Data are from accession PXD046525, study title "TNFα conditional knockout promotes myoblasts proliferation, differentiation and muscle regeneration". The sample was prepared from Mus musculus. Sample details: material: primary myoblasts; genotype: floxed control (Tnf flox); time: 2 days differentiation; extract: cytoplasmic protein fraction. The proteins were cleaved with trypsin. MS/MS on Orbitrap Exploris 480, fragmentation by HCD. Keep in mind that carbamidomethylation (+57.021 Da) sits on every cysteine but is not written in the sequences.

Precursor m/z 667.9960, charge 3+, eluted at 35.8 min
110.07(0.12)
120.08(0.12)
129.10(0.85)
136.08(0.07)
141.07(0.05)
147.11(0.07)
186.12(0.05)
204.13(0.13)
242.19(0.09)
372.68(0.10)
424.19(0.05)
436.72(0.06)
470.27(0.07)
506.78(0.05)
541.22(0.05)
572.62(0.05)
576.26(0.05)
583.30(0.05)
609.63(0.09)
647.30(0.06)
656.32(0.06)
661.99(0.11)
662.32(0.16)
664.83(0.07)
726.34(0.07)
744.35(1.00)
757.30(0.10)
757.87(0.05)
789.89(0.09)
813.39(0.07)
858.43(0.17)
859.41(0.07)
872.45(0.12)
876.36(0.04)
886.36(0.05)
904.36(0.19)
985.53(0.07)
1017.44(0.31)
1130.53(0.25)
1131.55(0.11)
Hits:
* GTQHSDMFLLKPAEGGEGK | confident, 99%
Modified residues: none; Molecular formula: C86H136N24O29S; Mass error: +1.8 ppm; Bond coverage: 11 of 18; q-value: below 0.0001; Species: Mus musculus; Measured neutral mass: 2000.966 Da; Order not fixed by the main ion series: G1-Q3, S5-M7, E14-E17
Peak assignments:
110.07(0.12) immonium H
120.08(0.12) immonium F
129.10(0.85) y1-H2O
136.08(0.07) unknown
141.07(0.05) b2-H2O
147.11(0.07) y1
186.12(0.05) y2-H2O
204.13(0.13) y2
242.19(0.09) int LK
372.68(0.10) y8^2
424.19(0.05) b4
436.72(0.06) y9^2
470.27(0.07) unknown
506.78(0.05) unknown
541.22(0.05) unknown
572.62(0.05) unknown
576.26(0.05) y6
583.30(0.05) unknown
609.63(0.09) unknown
647.30(0.06) y7
656.32(0.06) unknown
661.99(0.11) precursor-H2O^3
662.32(0.16) precursor-NH3^3
664.83(0.07) unknown
726.34(0.07) y8-H2O
744.35(1.00) y8
757.30(0.10) b7
757.87(0.05) unknown
789.89(0.09) y15^2
813.39(0.07) unknown
858.43(0.17) y16^2
859.41(0.07) unknown
872.45(0.12) y9
876.36(0.04) a8
886.36(0.05) b8-H2O
904.36(0.19) b8
985.53(0.07) y10
1017.44(0.31) b9
1130.53(0.25) b10
1131.55(0.11) unknown